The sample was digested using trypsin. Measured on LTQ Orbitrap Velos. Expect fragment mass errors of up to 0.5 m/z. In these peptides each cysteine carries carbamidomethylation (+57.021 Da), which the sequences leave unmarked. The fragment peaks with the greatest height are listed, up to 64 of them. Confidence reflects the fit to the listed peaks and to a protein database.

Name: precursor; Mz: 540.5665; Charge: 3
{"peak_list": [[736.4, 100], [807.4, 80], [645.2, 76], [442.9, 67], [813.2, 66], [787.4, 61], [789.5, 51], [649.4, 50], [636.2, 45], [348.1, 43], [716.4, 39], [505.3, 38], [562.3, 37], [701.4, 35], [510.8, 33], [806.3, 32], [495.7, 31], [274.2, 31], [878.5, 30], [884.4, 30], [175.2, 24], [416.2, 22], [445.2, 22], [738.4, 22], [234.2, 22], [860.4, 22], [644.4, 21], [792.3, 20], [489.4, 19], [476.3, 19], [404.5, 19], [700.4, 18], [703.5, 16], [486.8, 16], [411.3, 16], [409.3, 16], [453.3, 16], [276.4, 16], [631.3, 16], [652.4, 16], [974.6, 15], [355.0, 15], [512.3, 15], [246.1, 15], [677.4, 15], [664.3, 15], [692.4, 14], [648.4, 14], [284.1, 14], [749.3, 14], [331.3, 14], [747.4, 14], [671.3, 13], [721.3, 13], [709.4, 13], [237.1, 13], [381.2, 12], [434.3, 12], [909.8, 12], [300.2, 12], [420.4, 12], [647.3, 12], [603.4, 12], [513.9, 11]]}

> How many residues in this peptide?
15 residues.

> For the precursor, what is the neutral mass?
1618.678 Da, from (m/z − 1.00728) × 3.

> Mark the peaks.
{"y4": 434.3, "y5": 562.3, "y6": 649.4, "y7": 736.4, "y8": 807.4, "y8 2+": 404.5, "y9": 878.5, "b5": 645.2, "b7": 813.2, "b8": 884.4, "b8 2+": 442.9, "y4-H2O": 416.2, "y6-H2O": 631.3}

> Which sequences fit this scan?
SHCMEPAASSQESAK
Est. probability: 0.99

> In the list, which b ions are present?
b5, b7 and b8.